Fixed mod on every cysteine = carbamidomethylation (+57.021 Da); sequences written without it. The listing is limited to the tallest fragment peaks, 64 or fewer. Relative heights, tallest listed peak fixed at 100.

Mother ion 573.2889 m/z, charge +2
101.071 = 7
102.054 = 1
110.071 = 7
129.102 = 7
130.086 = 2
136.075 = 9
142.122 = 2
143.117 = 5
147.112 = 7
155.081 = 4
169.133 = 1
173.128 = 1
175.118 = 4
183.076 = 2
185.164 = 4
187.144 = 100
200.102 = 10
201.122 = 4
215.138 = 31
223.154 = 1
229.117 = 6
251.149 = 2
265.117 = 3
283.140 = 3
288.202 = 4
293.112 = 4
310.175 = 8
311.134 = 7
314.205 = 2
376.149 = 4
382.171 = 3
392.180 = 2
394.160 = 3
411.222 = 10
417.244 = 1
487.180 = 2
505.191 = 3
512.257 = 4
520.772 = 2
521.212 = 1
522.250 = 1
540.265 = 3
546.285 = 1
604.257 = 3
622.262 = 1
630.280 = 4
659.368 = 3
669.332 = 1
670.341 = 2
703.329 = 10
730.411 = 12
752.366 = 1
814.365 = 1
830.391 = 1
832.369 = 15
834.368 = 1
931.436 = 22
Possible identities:
  TLVEYETYK (0.99)
PTMs: none
Mass error: -1.7 ppm
Backbone bonds with an ion: 7 of 8
Protein: RNA-binding protein 8A (RBM8A, Q9Y5S9)
Protein's organism: Homo sapiens
Measured neutral mass: 1144.563 Da
Order taken from the database: T1-L2
Ion assignments:
ion	m/z
y1	147.112
y2	310.175
y3	411.222
y4	540.265
y5	703.329
y6	832.369
y7	931.436
b2	215.138
b3	314.205
y1-H2O	129.102
y1-NH3	130.086
y4-H2O	522.250
y6-H2O	814.365
a2	187.144
int. VE-CO	201.122
int. VE	229.117
int. TY	265.117
int. EY	293.112
int. YET-H2O	376.149
int. VEY	392.180
int. YET	394.160
imm E	102.054
imm Y	136.075

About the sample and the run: Source organism: Homo sapiens. Recorded for this sample: run type: fraction series; strain: MHCC97H; material: cells; health: hepatocellular carcinoma; method: Q Exactive, data-dependent LC-MS/MS. MS2 fragmentation method: HCD.